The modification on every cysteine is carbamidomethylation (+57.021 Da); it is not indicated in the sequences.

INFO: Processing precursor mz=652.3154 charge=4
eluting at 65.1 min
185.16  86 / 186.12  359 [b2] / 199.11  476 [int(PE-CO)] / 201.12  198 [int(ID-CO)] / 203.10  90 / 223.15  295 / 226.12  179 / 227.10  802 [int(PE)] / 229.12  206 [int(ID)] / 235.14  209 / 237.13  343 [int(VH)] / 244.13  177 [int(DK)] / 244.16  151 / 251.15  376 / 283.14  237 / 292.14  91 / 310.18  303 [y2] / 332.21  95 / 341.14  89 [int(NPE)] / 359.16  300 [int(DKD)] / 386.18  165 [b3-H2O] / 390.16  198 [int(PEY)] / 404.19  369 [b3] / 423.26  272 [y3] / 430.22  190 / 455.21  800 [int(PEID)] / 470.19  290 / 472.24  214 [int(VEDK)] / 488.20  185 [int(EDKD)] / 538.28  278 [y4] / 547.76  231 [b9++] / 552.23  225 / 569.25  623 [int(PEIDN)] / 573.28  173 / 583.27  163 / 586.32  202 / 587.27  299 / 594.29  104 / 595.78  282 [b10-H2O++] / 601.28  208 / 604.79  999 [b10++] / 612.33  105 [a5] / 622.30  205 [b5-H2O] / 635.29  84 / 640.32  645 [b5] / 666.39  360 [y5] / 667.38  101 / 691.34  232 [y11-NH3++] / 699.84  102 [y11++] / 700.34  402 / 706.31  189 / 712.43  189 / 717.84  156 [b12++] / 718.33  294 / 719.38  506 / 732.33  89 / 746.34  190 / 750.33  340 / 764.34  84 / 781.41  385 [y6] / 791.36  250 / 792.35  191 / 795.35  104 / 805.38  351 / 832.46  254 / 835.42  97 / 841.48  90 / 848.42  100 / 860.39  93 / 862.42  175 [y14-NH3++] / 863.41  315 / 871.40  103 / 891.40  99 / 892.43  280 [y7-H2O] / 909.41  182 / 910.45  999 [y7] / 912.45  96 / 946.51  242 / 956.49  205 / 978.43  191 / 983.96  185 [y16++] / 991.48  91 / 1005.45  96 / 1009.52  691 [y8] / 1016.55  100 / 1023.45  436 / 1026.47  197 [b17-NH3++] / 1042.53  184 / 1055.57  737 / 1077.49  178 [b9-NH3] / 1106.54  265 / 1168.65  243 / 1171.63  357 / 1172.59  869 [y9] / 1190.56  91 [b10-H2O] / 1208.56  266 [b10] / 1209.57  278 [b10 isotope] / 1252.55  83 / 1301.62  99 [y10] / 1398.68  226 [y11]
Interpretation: GKW[+31.9898]VHPEIDNPEYVEDKDLYK, probability 90%
Mods: dioxidation on W3
Theoretical neutral mass: 2605.2336 Da
Precursor mass error: -0.4 ppm
Matched intensity: 56%
Species: Mytilus edulis
Precursor neutral mass: 2605.232 Da
Order not fixed by the main ion series: G1-K2, V4-H5, P6-D9, Y20-K21

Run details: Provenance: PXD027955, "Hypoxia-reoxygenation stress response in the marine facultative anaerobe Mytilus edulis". Sample source (organism): Mytilus edulis. The peptides result from digestion with trypsin. The instrument in this experiment was Q Exactive.